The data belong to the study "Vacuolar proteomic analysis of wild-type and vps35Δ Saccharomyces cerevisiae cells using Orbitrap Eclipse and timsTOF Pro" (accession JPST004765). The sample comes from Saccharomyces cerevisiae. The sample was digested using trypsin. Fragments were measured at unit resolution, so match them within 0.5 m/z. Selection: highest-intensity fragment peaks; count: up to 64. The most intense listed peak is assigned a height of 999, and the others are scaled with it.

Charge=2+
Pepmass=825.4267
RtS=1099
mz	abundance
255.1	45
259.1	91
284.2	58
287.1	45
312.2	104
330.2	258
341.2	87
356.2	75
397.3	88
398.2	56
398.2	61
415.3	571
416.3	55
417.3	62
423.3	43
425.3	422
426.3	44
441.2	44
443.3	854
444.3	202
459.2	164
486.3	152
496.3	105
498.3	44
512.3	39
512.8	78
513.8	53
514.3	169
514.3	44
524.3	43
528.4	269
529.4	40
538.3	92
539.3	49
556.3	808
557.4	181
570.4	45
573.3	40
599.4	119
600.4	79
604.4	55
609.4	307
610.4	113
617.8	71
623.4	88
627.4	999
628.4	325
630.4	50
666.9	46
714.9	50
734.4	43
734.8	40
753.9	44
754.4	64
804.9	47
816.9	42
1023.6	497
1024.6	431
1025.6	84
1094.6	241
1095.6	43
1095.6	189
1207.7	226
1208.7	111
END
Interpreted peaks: y3 (423.3); y5 (623.4); y9 (1023.6); y9^2 (512.3); y10 (1094.6); y11 (1207.7); y11^2 (604.4); b5 (330.2); b6 (443.3); b7 (556.3); b8 (627.4); b4-H2O (255.1); b5-H2O (312.2); b6-H2O (425.3); b7-H2O (538.3); b8-H2O (609.4); a6 (415.3); a7 (528.4); a8 (599.4); b6 iso1 (444.3); b7 iso1 (557.4); b8-H2O iso1 (610.4); b8 iso1 (628.4); y10 iso1 (1095.6); y11 iso1 (1208.7)
Call: SGGAGIIAPSTDSLTFR [probable]
PTMs: none | Elemental formula: C71H116N20O25 | Matched intensity: 70% | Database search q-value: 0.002 | Protein match: Low-affinity phosphate transporter PHO91 (PHO91, P27514) | Position in protein: 393-409 | Organism: Saccharomyces cerevisiae | Observed mass: 1648.839 Da | Stretches of unproven order: S1-G5, P9-D12, S13-L14, T15-R17